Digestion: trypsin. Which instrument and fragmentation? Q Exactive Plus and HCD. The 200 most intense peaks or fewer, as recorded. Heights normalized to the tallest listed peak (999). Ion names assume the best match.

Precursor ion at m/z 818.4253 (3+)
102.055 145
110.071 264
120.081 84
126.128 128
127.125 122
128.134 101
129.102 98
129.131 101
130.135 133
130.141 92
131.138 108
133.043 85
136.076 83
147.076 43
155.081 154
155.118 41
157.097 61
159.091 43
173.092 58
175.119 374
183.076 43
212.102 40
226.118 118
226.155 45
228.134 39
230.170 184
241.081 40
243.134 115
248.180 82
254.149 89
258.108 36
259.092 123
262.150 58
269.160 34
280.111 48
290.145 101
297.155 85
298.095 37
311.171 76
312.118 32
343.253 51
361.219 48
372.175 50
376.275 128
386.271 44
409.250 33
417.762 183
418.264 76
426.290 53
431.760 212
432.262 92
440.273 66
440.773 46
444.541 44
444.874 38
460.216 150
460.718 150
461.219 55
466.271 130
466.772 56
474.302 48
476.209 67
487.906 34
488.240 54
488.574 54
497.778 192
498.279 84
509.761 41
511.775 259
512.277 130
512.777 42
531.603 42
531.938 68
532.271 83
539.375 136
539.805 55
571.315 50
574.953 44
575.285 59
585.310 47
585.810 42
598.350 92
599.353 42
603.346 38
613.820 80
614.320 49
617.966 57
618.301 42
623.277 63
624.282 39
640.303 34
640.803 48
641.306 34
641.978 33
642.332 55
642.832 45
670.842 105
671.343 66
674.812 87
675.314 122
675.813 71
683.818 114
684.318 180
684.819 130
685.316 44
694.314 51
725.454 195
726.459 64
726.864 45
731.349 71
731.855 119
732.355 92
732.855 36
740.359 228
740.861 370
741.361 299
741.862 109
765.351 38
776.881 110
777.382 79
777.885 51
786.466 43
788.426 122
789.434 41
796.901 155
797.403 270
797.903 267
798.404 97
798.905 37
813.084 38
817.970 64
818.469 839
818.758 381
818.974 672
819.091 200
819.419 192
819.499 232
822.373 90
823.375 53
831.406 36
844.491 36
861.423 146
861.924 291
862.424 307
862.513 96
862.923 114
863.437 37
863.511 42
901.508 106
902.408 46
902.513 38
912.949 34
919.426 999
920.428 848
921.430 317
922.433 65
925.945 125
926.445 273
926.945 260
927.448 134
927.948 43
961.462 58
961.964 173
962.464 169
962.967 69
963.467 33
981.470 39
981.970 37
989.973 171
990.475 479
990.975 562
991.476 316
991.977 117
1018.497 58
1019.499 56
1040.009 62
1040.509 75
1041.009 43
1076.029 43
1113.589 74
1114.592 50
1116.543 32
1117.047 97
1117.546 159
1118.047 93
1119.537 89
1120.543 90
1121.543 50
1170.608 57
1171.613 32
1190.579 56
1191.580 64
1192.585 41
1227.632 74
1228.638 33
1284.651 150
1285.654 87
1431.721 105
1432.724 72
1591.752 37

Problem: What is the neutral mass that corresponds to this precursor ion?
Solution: Applying (m/z − 1.00728) × 3 yields 2452.254 Da.

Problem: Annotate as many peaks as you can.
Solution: {"175.119": "y1", "262.150": "y2", "361.219": "y3", "474.302": "y4", "603.346": "y5", "788.426": "y7", "901.508": "y8", "1113.589": "y10", "1170.608": "y11", "1227.632": "y12", "1284.651": "y13", "1431.721": "y14", "1591.752": "y15", "426.290": "b2", "539.375": "b3", "725.454": "b4", "862.513": "b5", "431.760": "b5++", "511.775": "b6++", "585.310": "b7++", "613.820": "b8++", "642.332": "b9++", "670.842": "b10++", "776.881": "b12++", "990.475": "b16++", "981.470": "b16-H2O++", "212.102": "internal GGP", "102.055": "imm E", "110.071": "imm H", "120.081": "imm F", "133.043": "imm C(cam)", "159.091": "imm W", "230.170": "cleaved tag", "126.128": "reporter", "127.125": "reporter", "128.134": "reporter", "129.131": "reporter", "130.135": "reporter", "130.141": "reporter", "131.138": "reporter", "432.262": "b5++ iso1", "512.277": "b6++ iso1", "512.777": "b6++ iso2", "585.810": "b7++ iso1", "614.320": "b8++ iso1", "642.832": "b9++ iso1", "671.343": "b10++ iso1", "726.459": "b4 iso1", "777.382": "b12++ iso1", "777.885": "b12++ iso2", "789.434": "y7 iso1", "863.511": "b5 iso1", "902.513": "y8 iso1", "981.970": "b16-H2O++ iso1", "990.975": "b16++ iso1", "991.476": "b16++ iso2", "991.977": "b16++ iso3", "1114.592": "y10 iso1", "1171.613": "y11 iso1", "1228.638": "y12 iso1", "1285.654": "y13 iso1", "1432.724": "y14 iso1"}

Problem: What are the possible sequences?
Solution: (tmt)-PVLWHC(cam)FGGGPDLGQEIVSR
Match confidence: 0.99
Also possible: none

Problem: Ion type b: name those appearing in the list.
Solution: b2, b3, b4, b5, b6, b7, b8, b9, b10, b12 and b16.

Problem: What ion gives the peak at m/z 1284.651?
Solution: That's y13 at m/z 1284.651, in other words the last 13 residues (GGGPDLGQEIVSR), charge 1+.

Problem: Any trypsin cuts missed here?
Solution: No.